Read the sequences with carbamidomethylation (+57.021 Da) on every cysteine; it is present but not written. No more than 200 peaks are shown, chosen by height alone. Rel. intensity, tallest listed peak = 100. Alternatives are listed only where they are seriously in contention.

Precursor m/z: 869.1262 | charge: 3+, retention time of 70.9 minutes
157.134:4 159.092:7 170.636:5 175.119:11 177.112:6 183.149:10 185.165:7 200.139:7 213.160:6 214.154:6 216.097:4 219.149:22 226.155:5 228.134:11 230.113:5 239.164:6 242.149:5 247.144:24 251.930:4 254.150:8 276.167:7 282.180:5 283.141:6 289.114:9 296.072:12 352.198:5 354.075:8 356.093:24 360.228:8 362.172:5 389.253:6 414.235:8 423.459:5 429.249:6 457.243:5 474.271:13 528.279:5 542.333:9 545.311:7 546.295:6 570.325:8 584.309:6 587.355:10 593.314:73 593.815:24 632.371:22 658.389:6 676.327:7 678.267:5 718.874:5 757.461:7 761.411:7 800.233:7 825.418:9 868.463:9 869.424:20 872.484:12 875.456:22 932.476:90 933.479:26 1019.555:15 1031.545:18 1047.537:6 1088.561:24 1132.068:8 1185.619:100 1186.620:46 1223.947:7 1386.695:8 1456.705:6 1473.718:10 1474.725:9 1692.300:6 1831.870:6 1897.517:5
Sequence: FVINIAVDFISSNPGVGNEGSVITR (prob. 0.99)
Mods: none
Elemental formula: C116H185N31O37
Monoisotopic mass: 2604.3548 Da
Matched intensity: 73%
Bonds covered: 20 of 24
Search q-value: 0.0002
Measured neutral mass: 2604.357 Da
Fragment annotation:
y_12 1185.62
y_9 932.48
y_12^2+ 593.31
y_12 isotope 1186.62
y_9 isotope 933.48
y_11 1088.56
b_2 247.14
y_12^2+ isotope 593.82
y_8 875.46
a_2 219.15
y_6 632.37
y_10 1031.55
b_9 1019.56
b_4 474.27
b_8 872.48
internal IN 228.13
y_1 175.12
b_5 587.36
y_15 1473.72
y_15 isotope 1474.73
internal SSN 289.11
b_5-NH3 570.33
b_3 360.23
internal PGV 254.15
y_14 1386.70
internal IN-CO 200.14
y_7 761.41
y_2 276.17
internal VI-CO 185.17
b_7 757.46
y_18-NH3 1831.87
y_3 389.25
y_12-H2O^2+ 584.31
y_15-NH3 1456.71
b_6 658.39
internal VI 213.16
internal VDF 362.17
b_4-NH3 457.24

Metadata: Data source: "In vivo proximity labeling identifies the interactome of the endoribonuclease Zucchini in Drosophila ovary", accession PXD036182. Sampled organism(s): Drosophila melanogaster. The sample: material: ovary; extract: streptavidin-enriched biotinylated peptides. Digested with trypsin. Note that the data were acquired on Orbitrap Eclipse with HCD fragmentation.